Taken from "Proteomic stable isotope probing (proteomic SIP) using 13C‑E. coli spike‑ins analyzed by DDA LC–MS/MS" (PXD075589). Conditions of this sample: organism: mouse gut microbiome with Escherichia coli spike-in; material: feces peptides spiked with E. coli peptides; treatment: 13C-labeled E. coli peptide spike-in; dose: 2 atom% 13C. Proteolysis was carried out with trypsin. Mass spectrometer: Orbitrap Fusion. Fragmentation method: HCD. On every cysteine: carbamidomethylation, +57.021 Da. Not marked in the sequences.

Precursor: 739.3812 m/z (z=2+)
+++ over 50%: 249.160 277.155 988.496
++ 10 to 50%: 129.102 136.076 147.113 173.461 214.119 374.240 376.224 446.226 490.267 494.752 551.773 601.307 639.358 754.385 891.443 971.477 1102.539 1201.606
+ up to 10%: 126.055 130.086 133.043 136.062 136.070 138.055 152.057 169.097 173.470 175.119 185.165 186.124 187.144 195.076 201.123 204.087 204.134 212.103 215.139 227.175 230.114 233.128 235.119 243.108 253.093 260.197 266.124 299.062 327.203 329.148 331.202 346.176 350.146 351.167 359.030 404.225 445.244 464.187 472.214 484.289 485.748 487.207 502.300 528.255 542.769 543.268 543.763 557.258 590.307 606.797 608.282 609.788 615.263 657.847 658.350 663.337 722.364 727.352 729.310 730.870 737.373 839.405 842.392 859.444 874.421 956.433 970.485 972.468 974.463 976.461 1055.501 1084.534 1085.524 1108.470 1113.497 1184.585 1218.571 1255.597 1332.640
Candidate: YLVNPHDHQNLK
Conf.: 99%
Also possible: none
Molecular formula: C66H100N20O19
Precursor error: +0.3 ppm
Explained intensity: 77%
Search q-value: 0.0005
Precursor neutral mass: 1476.748 Da
Cleavage: one end was not made by the enzyme
Marked peaks: 277.16 [b2], 249.16 [a2], 988.50 [y8], 136.08 [imm. Y], 494.75 [y8++], 639.36 [y5], 1102.54 [y9], 754.39 [y6], 376.22 [b3], 446.23 [y7++], 601.31 [y10++], 129.10 [y1-H2O], 891.44 [y7], 1201.61 [y10], 147.11 [y1], 971.48 [y8-NH3], 551.77 [y9++], 214.12 [VN internal], 374.24 [y3], 490.27 [b4], 730.87 [precursor-NH3++], 260.20 [y2], 970.49 [y8-H2O], 130.09 [y1-NH3], 502.30 [y4], 609.79 [b10++], 976.46 [b8], 729.31 [PHDHQN internal], 615.26 [PHDHQ internal], 327.20 [LVN internal], 658.35 [y11++ M+1], 543.76 [b9-H2O++], 1218.57 [b10], 1084.53 [y9-H2O], 253.09 [HD internal], 235.12 [PH internal], 874.42 [y7-NH3], 350.15 [PHD internal], 186.12 [VN-CO internal], 657.85 [y11++], 839.41 [b7], 266.12 [HQ internal], 485.75 [y8-H2O++], 243.11 [QN internal], 212.10 [NP internal], 484.29 [y4-H2O], 1184.59 [y10-NH3], 542.77 [y9-H2O++], 487.21 [PHDH internal], 464.19 [NPHD internal]